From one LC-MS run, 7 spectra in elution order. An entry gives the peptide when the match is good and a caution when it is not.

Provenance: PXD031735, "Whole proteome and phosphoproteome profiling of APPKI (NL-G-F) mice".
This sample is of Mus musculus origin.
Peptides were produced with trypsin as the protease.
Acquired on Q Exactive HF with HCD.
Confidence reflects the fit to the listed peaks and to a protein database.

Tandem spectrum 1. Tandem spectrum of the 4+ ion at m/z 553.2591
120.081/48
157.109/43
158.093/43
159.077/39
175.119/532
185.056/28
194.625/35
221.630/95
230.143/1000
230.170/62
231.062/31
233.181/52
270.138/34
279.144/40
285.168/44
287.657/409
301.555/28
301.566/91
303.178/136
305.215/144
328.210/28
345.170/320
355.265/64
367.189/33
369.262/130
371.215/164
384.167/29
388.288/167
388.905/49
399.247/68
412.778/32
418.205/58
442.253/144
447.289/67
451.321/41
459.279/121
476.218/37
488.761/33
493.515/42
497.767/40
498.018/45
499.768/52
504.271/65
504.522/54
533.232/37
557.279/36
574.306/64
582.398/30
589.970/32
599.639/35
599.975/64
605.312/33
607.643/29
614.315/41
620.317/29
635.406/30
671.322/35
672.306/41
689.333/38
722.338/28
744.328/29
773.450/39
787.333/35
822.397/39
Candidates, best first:
1. (tmtpro)-K(tmtpro)SS(ph)TS(ph)FDDDAGRR, 50%
2. (tmtpro)-K(tmtpro)SS(ph)T(ph)SFDDDAGRR, 30%
3. (tmtpro)-K(tmtpro)S(ph)STS(ph)FDDDAGRR, 10%
4. (tmtpro)-K(tmtpro)S(ph)ST(ph)SFDDDAGRR, 5%
Peak labels under the best match: 120.08 Imm-F, 157.11 y1-H2O, 158.09 y1-NH3, 175.12 y1, 194.63 y3²⁺, 221.63 y4-NH3²⁺, 230.14 y4²⁺, 231.06 int. DD, 279.14 y5-NH3²⁺, 285.17 int. AGR, 287.66 y5²⁺, 305.22 whole tag, 345.17 y6²⁺, 369.26 b1²⁺, 371.22 y3-NH3, 412.78 b2²⁺, 442.25 y4-NH3, 447.29 b3-H3PO4²⁺, 459.28 y4, 476.22 y8²⁺, 557.28 y5-NH3, 574.31 y5, 671.32 y6-H2O, 672.31 y6-NH3, 689.33 y6, 787.33 y7-NH3

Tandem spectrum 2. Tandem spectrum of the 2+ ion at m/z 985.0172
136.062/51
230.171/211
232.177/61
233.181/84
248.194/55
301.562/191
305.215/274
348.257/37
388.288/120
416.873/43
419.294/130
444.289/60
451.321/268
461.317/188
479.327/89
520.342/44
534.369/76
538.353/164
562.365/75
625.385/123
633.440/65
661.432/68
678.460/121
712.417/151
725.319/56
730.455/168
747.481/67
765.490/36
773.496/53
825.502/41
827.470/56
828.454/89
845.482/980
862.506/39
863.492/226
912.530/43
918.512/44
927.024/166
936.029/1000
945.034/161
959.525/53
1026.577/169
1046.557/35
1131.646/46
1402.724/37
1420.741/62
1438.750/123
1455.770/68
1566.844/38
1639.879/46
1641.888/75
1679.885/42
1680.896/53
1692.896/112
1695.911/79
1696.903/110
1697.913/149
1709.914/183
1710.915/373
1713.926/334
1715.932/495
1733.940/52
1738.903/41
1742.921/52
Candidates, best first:
1. (tmtpro)-RTVS(ph)DNSLSSSK(tmtpro), 99%
Elemental formula: C66[13C]14H140N19[15N]4O31P; Intensity explained: 46%; Stretches of unproven order: S4-D5
Peak labels: 305.22 whole tag, 451.32 y1, 461.32 b1, 520.34 y2-H2O, 534.37 a2, 538.35 y2, 562.37 b2, 625.39 y3, 633.44 a3, 661.43 b3, 712.42 y4, 730.46 b4-H3PO4, 825.50 y5, 845.48 b5-H3PO4, 912.53 y6, 936.03 precursor-H3PO4²⁺, 959.53 b6-H3PO4, 1026.58 y7, 1046.56 b7-H3PO4, 1420.74 b11-H3PO4

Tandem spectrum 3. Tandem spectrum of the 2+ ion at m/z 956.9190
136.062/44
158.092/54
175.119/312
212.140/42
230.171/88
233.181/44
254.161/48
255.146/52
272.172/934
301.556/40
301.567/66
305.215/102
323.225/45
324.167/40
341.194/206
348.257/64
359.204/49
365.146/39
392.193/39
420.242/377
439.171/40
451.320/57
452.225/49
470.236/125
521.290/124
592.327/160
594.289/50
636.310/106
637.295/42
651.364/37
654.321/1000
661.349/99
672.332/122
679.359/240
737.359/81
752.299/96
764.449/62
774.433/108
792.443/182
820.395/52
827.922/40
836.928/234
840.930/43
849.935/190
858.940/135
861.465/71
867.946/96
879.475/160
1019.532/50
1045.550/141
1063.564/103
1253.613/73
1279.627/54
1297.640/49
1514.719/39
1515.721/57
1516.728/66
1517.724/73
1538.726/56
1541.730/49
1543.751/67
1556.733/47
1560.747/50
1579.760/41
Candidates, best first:
1. (tmtpro)-DTASLSTT(ph)PSES(ph)PR, 90%
Elemental formula: C66[13C]7H124N18[15N]2O35P2; Intensity explained: 63%; Stretches of unproven order: T7-T8, P9-E11
Peak labels: 158.09 y1-NH3, 175.12 y1, 254.16 y2-H2O, 255.15 y2-NH3, 272.17 y2, 305.22 whole tag, 341.19 y3-H3PO4, 420.24 b1, 439.17 y3, 470.24 y4-H3PO4, 521.29 b2, 592.33 b3, 651.36 a4, 654.32 y6-H3PO4, 661.35 b4-H2O, 679.36 b4, 752.30 y6, 764.45 a5, 774.43 b5-H2O, 792.44 b5, 861.47 b6-H2O, 879.48 b6, 1063.56 b8-H3PO4

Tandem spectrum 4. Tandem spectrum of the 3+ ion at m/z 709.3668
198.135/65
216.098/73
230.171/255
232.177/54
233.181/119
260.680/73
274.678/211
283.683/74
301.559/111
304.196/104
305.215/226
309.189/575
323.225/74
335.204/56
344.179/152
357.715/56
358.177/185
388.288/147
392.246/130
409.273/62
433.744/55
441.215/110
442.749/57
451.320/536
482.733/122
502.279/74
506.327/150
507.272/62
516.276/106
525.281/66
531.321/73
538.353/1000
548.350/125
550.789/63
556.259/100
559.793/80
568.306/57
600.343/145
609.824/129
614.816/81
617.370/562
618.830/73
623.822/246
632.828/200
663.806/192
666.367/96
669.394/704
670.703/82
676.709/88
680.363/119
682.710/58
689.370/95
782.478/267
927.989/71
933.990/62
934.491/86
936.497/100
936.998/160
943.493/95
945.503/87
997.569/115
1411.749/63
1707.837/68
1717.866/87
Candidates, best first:
1. (tmtpro)-SRS(ph)PSTESQLMSK(tmtpro), 99%
Elemental formula: C73[13C]14H151N20[15N]4O32PS; Intensity explained: 61%; Stretches of unproven order: P4-E7, S8-Q9
Peak labels: 216.10 int. SQ, 274.68 b2²⁺, 305.22 whole tag, 309.19 b3-H3PO4²⁺, 335.20 y3²⁺, 357.72 b4-H3PO4²⁺, 358.18 b3²⁺, 392.25 b1, 441.22 b5-H2O²⁺, 451.32 y1, 516.28 b7-H3PO4²⁺, 531.32 b2-NH3, 538.35 y2, 548.35 b2, 556.26 b7-H2O²⁺, 559.79 b8-H3PO4²⁺, 617.37 b3-H3PO4, 623.82 b9-H3PO4²⁺, 663.81 b9-H2O²⁺, 669.39 y3, 676.71 precursor-H3PO4³⁺, 680.36 b10-H3PO4²⁺, 782.48 y4, 997.57 y6, 1411.75 y10

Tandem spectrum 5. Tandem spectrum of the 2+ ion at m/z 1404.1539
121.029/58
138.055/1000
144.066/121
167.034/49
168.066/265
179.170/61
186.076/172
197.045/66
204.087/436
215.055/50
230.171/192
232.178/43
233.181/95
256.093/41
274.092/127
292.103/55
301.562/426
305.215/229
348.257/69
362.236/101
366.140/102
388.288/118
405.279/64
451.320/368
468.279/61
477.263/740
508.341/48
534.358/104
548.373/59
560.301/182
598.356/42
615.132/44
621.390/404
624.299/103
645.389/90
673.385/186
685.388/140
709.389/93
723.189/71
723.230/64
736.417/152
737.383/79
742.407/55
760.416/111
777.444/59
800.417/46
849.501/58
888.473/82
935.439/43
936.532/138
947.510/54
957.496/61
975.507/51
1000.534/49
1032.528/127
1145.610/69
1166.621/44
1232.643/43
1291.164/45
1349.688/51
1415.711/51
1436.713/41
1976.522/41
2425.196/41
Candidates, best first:
1. (tmtpro)-GDM(ox)IS(ph)QSGLSNSTESLDSM(ox)K(tmtpro), 40%
2. (tmtpro)-GDM(ox)ISQS(ph)GLSNSTESLDSM(ox)K(tmtpro), 25%
3. (tmtpro)-GDM(ox)ISQSGLS(ph)NSTESLDSM(ox)K(tmtpro), 10%
4. (tmtpro)-GDM(ox)ISQSGLSNS(ph)TESLDSM(ox)K(tmtpro), 5%
Peak labels under the best match: 305.22 whole tag, 362.24 b1, 451.32 y1, 477.26 b2, 534.36 y2-CH4SO, 560.30 b3-CH4SO, 598.36 y2, 621.39 y3-CH4SO, 624.30 b3, 673.39 b4-CH4SO, 685.39 y3, 709.39 a4, 736.42 y4-CH4SO, 737.38 b4, 800.42 y4, 849.50 y5-CH4SO, 936.53 y6-CH4SO, 1000.53 y6, 1166.62 y8-CH4SO

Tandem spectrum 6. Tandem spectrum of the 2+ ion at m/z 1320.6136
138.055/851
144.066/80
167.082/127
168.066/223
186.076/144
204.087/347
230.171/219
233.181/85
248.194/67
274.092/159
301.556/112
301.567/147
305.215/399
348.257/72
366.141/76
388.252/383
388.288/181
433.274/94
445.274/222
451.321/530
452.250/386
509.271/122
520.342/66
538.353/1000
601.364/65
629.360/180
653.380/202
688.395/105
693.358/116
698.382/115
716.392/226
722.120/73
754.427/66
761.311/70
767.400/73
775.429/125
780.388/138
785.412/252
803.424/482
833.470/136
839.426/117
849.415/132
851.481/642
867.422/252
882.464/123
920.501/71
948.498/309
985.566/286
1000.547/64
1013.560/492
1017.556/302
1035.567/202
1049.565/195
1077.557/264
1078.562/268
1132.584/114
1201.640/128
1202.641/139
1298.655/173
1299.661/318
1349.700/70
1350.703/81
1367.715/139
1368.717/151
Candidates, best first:
1. (tmtpro)-M(ox)GPSSSPIPS(ph)PSPS(ph)PTDSK(tmtpro), 50%
2. (tmtpro)-M(ox)GPSSSPIPS(ph)PS(ph)PSPTDSK(tmtpro), 50%
Peak labels under the best match: 305.22 whole tag, 445.27 b2-CH4SO, 451.32 y1, 452.25 b1, 509.27 b2, 520.34 y2-H2O, 538.35 y2, 629.36 b4-CH4SO, 653.38 y3, 693.36 b4, 716.39 b5-CH4SO, 754.43 y4, 780.39 b5, 803.42 b6-CH4SO, 833.47 y5-H2O, 839.43 a6, 849.42 b6-H2O, 851.48 y5, 867.42 b6, 920.50 y6-H3PO4, 1013.56 b8-CH4SO, 1017.56 y7-H3PO4, 1049.57 a8, 1077.56 b8, 1078.56 b8 13C, 1201.64 y9-H3PO4, 1202.64 y9-H3PO4 13C

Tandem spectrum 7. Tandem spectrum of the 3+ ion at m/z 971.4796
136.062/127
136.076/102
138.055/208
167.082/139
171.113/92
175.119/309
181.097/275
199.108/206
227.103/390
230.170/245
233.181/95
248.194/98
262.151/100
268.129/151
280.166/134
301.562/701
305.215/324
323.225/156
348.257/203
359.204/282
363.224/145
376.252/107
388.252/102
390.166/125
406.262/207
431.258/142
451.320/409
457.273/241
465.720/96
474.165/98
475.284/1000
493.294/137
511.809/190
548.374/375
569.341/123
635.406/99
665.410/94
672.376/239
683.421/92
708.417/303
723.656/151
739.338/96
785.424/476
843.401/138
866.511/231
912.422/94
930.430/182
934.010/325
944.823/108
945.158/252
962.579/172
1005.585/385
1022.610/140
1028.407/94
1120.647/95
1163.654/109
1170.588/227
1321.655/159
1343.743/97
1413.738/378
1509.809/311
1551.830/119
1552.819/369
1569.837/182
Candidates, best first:
1. [+304.2071]-TS[+79.9663]PC[+58.0055]QSPTVPEYSAPSLPIRPSR, 55%
2. [+304.2071]-TSPC[+58.0055]QS[+79.9663]PTVPEYSAPSLPIRPSR, 30%
Peak labels under the best match: 136.08 Imm-Y, 175.12 y1, 262.15 y2, 305.22 whole tag, 359.20 y3, 363.22 y6²⁺, 390.17 int. PEY, 406.26 b1, 474.17 int. PC[+58.0055]QS, 475.28 b2-H3PO4, 511.81 y9²⁺, 672.38 y12²⁺, 708.42 y6-NH3, 785.42 y14²⁺, 934.01 y17²⁺, 1005.59 y9-NH3, 1022.61 y9, 1028.41 b6-H2O, 1163.65 y11-NH3, 1170.59 y21²⁺, 1343.74 y12, 1551.83 y14-H2O, 1552.82 y14-NH3, 1569.84 y14